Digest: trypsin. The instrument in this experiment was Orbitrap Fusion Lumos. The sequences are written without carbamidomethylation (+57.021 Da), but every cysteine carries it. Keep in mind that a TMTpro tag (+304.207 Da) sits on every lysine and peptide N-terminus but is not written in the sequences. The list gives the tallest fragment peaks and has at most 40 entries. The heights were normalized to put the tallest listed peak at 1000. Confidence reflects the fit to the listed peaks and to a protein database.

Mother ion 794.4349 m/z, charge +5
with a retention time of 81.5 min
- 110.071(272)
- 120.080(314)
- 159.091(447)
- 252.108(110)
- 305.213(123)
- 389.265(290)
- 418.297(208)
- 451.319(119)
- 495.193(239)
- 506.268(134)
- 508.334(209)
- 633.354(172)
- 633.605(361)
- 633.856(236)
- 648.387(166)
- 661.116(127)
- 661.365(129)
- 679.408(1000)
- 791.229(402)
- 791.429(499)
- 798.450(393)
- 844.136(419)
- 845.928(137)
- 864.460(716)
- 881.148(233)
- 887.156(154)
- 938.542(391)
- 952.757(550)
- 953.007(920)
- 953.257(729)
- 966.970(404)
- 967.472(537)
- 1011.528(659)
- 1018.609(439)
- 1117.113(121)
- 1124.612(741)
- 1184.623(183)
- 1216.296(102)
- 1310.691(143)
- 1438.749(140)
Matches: {"ITESEFLWQHNQDPMAVDKLAEGIRK": 0.90}
PTMs: only the fixed ones
Formula: C159[13C]21H286N40[15N]6O51S
Theoretical neutral mass: 3967.1447 Da
Precursor mass error: -1.7 ppm
Share of listed intensity explained: 59%
Cleavages seen: 12 of 25
Precursor neutral mass: 3967.138 Da
Stretches of unproven order: T2-E3, S4-E5, N11-D13, P14-D18, K19-E22, G23-R25
Peak assignments:
451.32,y1+
389.27,y4++
508.33,y8+++
1018.61,y13++
679.41,y13+++
798.45,y16+++
844.14,y17+++
418.30,b1+
648.39,b3+
864.46,b5+
1011.53,b6+
1124.61,b7+
1310.69,b8+
1438.75,b9+
966.97,b13++
252.11,int. HN
495.19,int. HNQD
110.07,imm. H
120.08,imm. F
159.09,imm. W
305.21,cleaved tag
967.47,b13++ M+1